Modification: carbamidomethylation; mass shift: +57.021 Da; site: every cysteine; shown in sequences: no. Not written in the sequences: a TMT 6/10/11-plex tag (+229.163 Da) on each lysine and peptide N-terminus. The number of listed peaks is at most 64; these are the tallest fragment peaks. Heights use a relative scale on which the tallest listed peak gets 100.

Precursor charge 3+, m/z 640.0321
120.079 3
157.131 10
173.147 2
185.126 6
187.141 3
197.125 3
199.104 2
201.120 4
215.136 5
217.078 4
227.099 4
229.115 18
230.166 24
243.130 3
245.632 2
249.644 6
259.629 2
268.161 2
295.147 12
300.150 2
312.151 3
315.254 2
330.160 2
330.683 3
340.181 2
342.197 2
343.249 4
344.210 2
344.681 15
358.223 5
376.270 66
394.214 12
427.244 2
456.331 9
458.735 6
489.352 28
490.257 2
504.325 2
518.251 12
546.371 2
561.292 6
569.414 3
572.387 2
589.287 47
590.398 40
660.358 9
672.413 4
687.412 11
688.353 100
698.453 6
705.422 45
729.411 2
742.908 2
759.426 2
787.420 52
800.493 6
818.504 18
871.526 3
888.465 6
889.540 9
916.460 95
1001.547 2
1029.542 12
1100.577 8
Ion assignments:
| m/z | ion |
|---|---|
| 157.131 | int. LA-CO |
| 185.126 | int. LA |
| 187.141 | int. TI-CO |
| 197.125 | int. TI-H2O |
| 201.120 | int. VE-CO |
| 215.136 | int. TI |
| 217.078 | int. DT |
| 229.115 | int. VE |
| 230.166 | intact tag |
| 243.130 | int. EL |
| 300.150 | int. ALD |
| 312.151 | int. LDT-H2O |
| 330.160 | int. LDT |
| 342.197 | int. VEL |
| 344.210 | y4-H2O²⁺ |
| 358.223 | b1 |
| 376.270 | y1 |
| 427.244 | int. ELAL |
| 489.352 | y2 |
| 490.257 | a2 |
| 518.251 | b2 |
| 561.292 | a3 |
| 572.387 | y3-H2O |
| 589.287 | b3 |
| 590.398 | y3 |
| 660.358 | a4 |
| 687.412 | y4-H2O |
| 688.353 | b4 |
| 705.422 | y4 |
| 759.426 | a5 |
| 787.420 | b5 |
| 800.493 | y5-H2O |
| 818.504 | y5 |
| 871.526 | y6-H2O |
| 888.465 | a6 |
| 889.540 | y6 |
| 916.460 | b6 |
| 1001.547 | a7 |
| 1029.542 | b7 |
| 1100.577 | b8 |
Peptide candidates:
#1 QCAVVELALDTIK (firm)
Calculated mass: 1917.1011 Da; Precursor mass error: -13.9 ppm; Share of listed intensity explained: 86%; Bond coverage: 12 of 12; Protein match: Protein unc-13 homolog A (Unc13a, Q4KUS2); Position in protein: 1467-1479; Taxon: Mus musculus; Precursor neutral mass: 1917.074 Da; Residues the ladder does not order: none

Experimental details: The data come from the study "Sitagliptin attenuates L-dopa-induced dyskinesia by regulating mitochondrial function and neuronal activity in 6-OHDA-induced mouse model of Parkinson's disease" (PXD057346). In terms of species, the sample is from Mus musculus. Proteolysis was carried out with trypsin. Acquisition: HCD on Orbitrap Exploris 240.